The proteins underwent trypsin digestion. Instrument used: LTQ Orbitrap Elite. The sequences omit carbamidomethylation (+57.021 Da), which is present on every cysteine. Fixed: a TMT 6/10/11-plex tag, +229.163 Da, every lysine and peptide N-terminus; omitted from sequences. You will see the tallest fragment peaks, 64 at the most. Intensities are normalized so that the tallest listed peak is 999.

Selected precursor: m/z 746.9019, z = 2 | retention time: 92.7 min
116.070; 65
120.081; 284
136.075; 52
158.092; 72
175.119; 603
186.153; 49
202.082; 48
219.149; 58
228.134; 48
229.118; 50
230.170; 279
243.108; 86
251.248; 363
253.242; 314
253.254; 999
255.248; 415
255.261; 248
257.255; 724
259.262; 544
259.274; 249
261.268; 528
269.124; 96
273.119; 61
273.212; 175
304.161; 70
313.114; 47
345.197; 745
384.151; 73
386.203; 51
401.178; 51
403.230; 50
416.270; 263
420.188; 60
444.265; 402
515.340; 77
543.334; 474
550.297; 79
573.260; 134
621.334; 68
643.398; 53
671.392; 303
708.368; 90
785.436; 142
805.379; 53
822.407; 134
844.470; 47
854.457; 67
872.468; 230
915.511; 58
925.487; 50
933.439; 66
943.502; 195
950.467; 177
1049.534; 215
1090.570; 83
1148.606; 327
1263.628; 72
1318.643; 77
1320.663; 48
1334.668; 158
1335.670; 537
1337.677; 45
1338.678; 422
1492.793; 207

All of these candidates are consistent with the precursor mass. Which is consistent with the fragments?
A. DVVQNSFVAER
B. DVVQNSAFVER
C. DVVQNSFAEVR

The peptide is DVVQNSAFVER (B). Per candidate, the matched b and y ions number 14 for A, 18 for B and 15 for C.

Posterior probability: 0.99
Peak identities: 175.119 y1; 304.161 y2; 403.230 y3; 550.297 y4; 621.334 y5; 708.368 y6; 822.407 y7; 950.467 y8; 1049.534 y9; 1148.606 y10; 345.197 b1; 444.265 b2; 543.334 b3; 671.392 b4; 785.436 b5; 872.468 b6; 943.502 b7; 1090.570 b8; 158.092 y1-NH3; 386.203 y3-NH3; 805.379 y7-NH3; 933.439 y8-NH3; 854.457 b6-H2O; 925.487 b7-H2O; 416.270 a2; 515.340 a3; 643.398 a4; 844.470 a6; 915.511 a7; 1492.793 precursor; 202.082 internal-NS; 228.134 internal-VQ; 229.118 internal-VE; 243.108 internal-QN; 273.119 internal-NSA; 401.178 internal-QNSA; 420.188 internal-NSAF; 120.081 imm(F); 230.170 whole tag